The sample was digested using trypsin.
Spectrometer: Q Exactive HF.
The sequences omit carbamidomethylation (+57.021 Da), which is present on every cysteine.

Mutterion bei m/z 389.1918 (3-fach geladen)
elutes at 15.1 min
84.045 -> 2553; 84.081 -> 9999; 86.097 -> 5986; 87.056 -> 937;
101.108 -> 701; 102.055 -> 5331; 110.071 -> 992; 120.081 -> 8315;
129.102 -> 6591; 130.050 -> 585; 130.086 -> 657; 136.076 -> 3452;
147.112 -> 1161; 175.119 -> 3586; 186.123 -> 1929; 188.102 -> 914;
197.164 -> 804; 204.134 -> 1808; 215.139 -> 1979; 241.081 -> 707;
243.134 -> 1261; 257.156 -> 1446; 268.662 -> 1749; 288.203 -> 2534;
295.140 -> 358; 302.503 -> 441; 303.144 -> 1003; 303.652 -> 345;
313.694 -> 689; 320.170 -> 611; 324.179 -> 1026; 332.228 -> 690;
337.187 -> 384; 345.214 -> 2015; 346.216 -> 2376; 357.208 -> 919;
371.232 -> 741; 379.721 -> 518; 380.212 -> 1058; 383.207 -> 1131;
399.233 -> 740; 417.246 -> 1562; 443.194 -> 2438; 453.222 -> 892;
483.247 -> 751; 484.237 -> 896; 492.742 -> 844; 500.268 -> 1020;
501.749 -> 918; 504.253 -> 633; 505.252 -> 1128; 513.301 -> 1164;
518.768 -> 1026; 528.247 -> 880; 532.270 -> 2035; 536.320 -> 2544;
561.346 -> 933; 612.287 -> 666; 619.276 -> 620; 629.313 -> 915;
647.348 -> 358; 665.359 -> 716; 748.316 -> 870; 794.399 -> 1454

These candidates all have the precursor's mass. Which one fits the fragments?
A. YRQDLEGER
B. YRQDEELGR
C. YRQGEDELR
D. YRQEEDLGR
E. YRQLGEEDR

The peptide is YRQGEDELR (C).

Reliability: high, 99%
Fragment assignments: [(84.05, "immonium E-18"), (86.10, "immonium L/I"), (102.06, "immonium E"), (136.08, "immonium Y"), (175.12, "y1"), (288.20, "y2"), (303.14, "b2-17"), (320.17, "b2"), (399.23, "y3-18"), (417.25, "y3"), (492.74, "y8-18^2+"), (501.75, "y8^2+"), (505.25, "b4"), (532.27, "y4")]